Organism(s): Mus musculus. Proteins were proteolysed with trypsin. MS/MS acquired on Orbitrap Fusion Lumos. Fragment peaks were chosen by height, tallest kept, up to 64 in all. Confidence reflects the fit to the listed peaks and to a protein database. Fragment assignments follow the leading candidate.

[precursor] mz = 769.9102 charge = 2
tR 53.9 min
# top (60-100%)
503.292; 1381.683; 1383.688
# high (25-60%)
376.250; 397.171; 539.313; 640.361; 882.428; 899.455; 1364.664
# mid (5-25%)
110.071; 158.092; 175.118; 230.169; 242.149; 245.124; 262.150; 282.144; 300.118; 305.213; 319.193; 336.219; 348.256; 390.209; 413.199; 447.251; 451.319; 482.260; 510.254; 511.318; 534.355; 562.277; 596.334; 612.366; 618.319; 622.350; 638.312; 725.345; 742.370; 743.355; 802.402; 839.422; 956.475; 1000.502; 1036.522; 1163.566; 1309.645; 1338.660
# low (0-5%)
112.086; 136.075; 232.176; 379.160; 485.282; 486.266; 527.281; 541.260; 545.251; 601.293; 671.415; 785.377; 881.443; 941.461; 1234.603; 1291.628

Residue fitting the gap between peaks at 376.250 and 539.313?
Difference 163.063, in line with tyrosine (Y) (residue mass 163.063).

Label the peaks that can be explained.
112.086,immonium R-NH3
136.075,immonium Y
158.092,y1-NH3
175.118,y1
242.149,internal LQ
245.124,y2-NH3
262.150,y2
282.144,internal PPS
300.118,internal PSD
305.213,intact tag
348.256,a1
376.250,b1
390.209,y3
397.171,internal PPSD
413.199,internal PSDL
485.282,y4-H2O
486.266,y4-NH3
503.292,y4
510.254,internal PPSDL
511.318,a2
539.313,b2
541.260,internal PSDLQ
601.293,y5-NH3
612.366,a3
618.319,y5
622.350,b3-H2O
638.312,internal PPSDLQ
640.361,b3
785.377,y7-NH3
802.402,y7
881.443,y8-H2O
882.428,y8-NH3
899.455,y8
1000.502,y9
1036.522,b7
1163.566,y10

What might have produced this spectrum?
[TMTpro]-AYTPPSDLQSR (prob. 0.99)

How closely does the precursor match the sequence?
Referenced to the computed m/z of 769.9103, the error is -0.2 ppm.

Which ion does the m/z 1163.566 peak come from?
The signal at m/z 1163.566 is annotated y10: the last 10 residues (YTPPSDLQSR), charge 1+.

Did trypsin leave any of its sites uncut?
None.